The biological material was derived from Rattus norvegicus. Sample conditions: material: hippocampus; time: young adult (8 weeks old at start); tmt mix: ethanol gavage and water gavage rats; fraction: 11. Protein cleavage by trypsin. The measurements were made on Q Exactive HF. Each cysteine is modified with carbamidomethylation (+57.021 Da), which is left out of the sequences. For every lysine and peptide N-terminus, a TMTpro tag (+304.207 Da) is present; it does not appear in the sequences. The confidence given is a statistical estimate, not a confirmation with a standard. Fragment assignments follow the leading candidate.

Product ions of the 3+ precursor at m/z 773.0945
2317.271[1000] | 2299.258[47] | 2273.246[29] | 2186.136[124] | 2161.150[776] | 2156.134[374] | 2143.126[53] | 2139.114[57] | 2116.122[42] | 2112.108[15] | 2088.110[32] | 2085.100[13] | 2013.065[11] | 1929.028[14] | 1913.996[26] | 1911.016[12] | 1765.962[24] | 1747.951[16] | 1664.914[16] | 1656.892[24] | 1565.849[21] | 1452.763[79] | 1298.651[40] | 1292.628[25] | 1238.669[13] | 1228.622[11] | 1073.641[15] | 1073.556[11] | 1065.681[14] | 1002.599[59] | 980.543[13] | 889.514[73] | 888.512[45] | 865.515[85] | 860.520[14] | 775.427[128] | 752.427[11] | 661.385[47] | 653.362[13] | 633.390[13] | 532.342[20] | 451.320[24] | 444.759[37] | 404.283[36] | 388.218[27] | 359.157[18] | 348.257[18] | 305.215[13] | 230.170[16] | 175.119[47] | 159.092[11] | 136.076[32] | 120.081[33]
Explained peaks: no ion series assigned
Interpretation: not identified
Measured neutral mass: 2316.262 Da